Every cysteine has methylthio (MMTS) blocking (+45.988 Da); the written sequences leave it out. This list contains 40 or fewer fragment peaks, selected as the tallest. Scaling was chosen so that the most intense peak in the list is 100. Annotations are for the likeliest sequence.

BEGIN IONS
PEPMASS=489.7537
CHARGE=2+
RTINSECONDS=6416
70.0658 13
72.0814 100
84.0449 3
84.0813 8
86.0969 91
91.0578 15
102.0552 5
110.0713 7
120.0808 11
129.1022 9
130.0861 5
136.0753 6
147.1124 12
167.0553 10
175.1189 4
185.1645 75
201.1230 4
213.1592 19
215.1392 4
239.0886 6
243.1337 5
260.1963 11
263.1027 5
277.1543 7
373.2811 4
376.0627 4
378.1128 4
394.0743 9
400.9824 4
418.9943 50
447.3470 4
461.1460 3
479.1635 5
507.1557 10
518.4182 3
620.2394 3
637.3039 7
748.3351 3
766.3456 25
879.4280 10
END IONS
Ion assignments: [(147.1124, "y1"), (260.1963, "y2"), (373.2811, "y3"), (637.3039, "y5"), (766.3456, "y6"), (879.4280, "y7"), (213.1592, "b2"), (129.1022, "y1-H2O"), (130.0861, "y1-NH3"), (748.3351, "y6-H2O"), (185.1645, "a2"), (215.1392, "internal LE-CO"), (243.1337, "internal LE"), (376.0627, "internal ECD-H2O"), (378.1128, "internal CDI"), (394.0743, "internal ECD"), (507.1557, "internal LECD"), (72.0814, "imm. V"), (84.0449, "imm. E-H2O"), (84.0813, "imm. K-NH3"), (86.0969, "imm. L/I"), (102.0552, "imm. E")]
Plausible peptides: {"VLECDIIK": "99%"}
Monoisotopic mass: 977.4926 Da; Precursor mass error: +0.3 ppm; Backbone bonds with an ion: 6 of 7; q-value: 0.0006; Neutral mass: 977.493 Da; Stretches of unproven order: C4-D5

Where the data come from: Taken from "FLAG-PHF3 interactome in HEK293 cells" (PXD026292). This sample is of Homo sapiens origin. Sample details: strain: HEK293T; material: cells (anti-FLAG immunoprecipitate); time: 48 h after transfection. The proteins had been digested by trypsin. The mass spectrometer used was Q Exactive, with HCD as the fragmentation method.